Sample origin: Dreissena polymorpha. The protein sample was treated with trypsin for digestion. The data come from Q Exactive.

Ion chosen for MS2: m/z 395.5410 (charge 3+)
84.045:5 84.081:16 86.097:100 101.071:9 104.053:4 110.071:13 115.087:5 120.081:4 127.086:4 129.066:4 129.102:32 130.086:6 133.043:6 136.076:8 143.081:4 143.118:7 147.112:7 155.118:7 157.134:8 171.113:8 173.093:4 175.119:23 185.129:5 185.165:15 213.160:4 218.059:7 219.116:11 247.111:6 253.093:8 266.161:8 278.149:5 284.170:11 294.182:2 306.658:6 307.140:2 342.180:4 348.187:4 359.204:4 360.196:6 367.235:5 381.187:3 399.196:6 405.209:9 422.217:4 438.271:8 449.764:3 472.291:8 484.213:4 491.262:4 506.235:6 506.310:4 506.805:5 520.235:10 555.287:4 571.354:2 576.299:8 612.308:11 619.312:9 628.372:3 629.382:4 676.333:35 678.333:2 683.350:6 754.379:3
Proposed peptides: {"M[Oxidation]VLAAAGGVDHK": 0.99}
Calculated mass: 1183.6019 Da; Mass error: -0.7 ppm; Share of listed intensity explained: 50%; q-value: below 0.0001; Observed mass: 1183.601 Da
Annotated peaks:
- y1, 147.112
- y2, 284.170
- y3, 399.196
- y5, 555.287
- y5++, 278.149
- y6, 612.308
- y6++, 306.658
- y7, 683.350
- y7++, 342.180
- y8, 754.379
- b2, 247.111
- b3, 360.196
- y1-H2O, 129.102
- y1-NH3, 130.086
- y2-H2O, 266.161
- y3-H2O, 381.187
- b4-CH4SO, 367.235
- b5-CH4SO, 438.271
- a2, 219.116
- immonium K-NH3, 84.081
- immonium L/I, 86.097
- immonium M, 104.053
- immonium H, 110.071